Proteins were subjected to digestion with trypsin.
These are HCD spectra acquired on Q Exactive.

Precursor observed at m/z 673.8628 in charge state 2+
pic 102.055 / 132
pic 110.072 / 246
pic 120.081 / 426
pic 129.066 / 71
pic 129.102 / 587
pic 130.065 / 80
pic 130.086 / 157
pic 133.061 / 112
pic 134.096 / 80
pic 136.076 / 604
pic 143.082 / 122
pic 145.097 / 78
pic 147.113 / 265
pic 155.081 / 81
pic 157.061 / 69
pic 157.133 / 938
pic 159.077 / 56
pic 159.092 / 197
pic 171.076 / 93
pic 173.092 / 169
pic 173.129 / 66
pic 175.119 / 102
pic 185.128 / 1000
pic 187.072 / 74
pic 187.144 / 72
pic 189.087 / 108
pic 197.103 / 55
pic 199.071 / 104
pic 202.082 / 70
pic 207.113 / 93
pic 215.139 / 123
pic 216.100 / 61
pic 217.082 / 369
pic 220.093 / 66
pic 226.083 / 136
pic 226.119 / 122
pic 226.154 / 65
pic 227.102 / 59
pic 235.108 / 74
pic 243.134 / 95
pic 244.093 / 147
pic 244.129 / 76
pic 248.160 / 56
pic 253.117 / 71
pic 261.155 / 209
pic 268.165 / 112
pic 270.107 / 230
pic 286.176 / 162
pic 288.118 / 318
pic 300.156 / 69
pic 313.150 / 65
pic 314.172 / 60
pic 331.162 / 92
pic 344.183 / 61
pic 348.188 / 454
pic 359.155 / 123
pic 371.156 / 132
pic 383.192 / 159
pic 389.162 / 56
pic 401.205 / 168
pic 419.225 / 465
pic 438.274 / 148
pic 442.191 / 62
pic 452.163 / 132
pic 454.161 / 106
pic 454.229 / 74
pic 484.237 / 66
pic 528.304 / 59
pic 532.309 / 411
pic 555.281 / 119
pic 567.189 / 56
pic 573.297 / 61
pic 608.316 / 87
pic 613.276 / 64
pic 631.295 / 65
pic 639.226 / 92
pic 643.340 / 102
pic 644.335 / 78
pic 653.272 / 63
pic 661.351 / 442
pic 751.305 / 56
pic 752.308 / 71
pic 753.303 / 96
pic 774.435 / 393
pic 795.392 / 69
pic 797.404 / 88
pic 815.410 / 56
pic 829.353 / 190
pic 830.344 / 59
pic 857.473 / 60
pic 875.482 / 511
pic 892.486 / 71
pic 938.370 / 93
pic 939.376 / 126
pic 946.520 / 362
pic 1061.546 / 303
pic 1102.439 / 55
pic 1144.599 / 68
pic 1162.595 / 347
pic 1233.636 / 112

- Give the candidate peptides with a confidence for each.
  LATDATLELASNK
Reliability: 0.99

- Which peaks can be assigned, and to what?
  102.055 Imm-E; 129.102 y1-H2O; 130.086 y1-NH3; 145.097 int(AT-CO); 147.113 y1; 155.081 int(AT-H2O); 157.133 a2; 159.077 int(AS); 173.092 int(AT); 185.128 b2; 187.072 int(DA); 187.144 int(TL-CO); 189.087 int(TD-CO); 199.071 int(TD-H2O); 202.082 int(SN); 215.139 int(TL); 217.082 int(TD); 243.134 int(LE); 244.129 y2-NH3; 261.155 y2; 268.165 b3-H2O; 270.107 int(ATD-H2O); 286.176 b3; 288.118 int(ATD); 314.172 int(ELA); 331.162 y3-NH3; 344.183 int(TLE); 348.188 y3; 359.155 int(ATDA); 383.192 b4-H2O; 401.205 b4; 419.225 y4; 454.229 b5-H2O; 532.309 y5; 555.281 b6-H2O; 608.316 y12-H2O²⁺; 643.340 y6-H2O; 661.351 y6; 774.435 y7; 797.404 b8-H2O; 815.410 b8; 857.473 y8-H2O; 875.482 y8; 946.520 y9; 1061.546 y10; 1162.595 y11; 1233.636 y12

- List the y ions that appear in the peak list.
  y1, y2, y3, y4, y5, y6, y7, y8, y9, y10, y11 and y12.